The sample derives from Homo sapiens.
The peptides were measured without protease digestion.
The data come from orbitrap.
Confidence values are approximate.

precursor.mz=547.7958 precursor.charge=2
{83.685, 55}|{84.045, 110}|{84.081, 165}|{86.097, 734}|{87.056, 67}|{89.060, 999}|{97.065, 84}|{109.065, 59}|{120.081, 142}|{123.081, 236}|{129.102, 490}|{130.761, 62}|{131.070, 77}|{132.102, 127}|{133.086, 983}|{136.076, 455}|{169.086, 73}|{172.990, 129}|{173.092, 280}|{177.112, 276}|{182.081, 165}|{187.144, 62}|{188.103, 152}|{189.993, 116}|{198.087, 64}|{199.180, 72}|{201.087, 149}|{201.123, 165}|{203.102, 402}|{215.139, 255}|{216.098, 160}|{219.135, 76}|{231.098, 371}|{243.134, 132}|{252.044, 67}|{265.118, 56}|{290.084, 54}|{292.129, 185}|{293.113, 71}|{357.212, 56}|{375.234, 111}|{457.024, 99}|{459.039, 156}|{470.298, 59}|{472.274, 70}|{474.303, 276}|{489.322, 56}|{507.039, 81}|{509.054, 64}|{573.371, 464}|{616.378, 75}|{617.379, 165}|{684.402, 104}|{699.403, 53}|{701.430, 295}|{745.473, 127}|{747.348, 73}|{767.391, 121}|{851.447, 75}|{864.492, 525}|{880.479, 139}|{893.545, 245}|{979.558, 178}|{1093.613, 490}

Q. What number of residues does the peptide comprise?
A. Peptide length = 9 residues.

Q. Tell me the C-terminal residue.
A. Valine (V).

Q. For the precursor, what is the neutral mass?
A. With 1.00728 as the proton mass, (m/z − 1.00728) × 2 = 1093.577 Da.

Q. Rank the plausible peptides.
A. TEYQVVTRV, probability 99%

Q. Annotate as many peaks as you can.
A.
864.49	y7
573.37	y5
136.08	immonium Y
203.10	a2
231.10	b2
701.43	y6
474.30	y4
375.23	y3
84.05	immonium E-H2O
684.40	y6-NH3

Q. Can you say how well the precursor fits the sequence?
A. The deviation from the calculated m/z of 547.7957 is +0.2 ppm.